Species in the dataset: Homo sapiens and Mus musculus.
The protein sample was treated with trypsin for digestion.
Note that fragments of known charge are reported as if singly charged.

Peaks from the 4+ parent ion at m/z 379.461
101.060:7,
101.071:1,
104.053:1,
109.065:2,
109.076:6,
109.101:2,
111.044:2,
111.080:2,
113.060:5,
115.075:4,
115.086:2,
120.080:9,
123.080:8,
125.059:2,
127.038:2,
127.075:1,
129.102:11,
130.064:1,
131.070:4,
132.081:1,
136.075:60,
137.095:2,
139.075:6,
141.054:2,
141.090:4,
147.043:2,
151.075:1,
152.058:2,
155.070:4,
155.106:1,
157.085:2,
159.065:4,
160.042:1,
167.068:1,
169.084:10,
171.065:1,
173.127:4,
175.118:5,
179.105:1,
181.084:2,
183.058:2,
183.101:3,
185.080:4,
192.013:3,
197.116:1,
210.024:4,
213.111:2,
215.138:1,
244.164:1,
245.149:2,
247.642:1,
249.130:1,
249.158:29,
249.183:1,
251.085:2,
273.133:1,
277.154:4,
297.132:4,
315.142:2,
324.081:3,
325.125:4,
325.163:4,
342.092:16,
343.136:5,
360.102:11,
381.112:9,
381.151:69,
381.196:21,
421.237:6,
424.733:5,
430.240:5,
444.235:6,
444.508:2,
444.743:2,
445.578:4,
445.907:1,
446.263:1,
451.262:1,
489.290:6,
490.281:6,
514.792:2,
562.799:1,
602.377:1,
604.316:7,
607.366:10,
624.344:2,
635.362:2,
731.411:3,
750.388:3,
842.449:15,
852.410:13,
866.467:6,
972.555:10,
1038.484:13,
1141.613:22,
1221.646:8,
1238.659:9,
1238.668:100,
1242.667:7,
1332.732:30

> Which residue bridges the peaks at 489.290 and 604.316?
That is a gap of 115.026, so it matches aspartate (D) (residue mass 115.027).

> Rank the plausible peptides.
* YIPNRGPLDKWR (99%)

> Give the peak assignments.
ion	m/z
y1	175.118
y3	489.290
y3^2+	245.149
y4	604.316
y9	1141.613
y10	1238.668
b2	277.154
y9-NH3^2+	562.799
y10-NH3	1221.646
a2	249.158
internal PNRGPL	635.362
imm. Y	136.075

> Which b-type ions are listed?
b2.

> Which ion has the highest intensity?
m/z 1238.668 is y10: the last 10 residues (PNRGPLDKWR), charge 1+.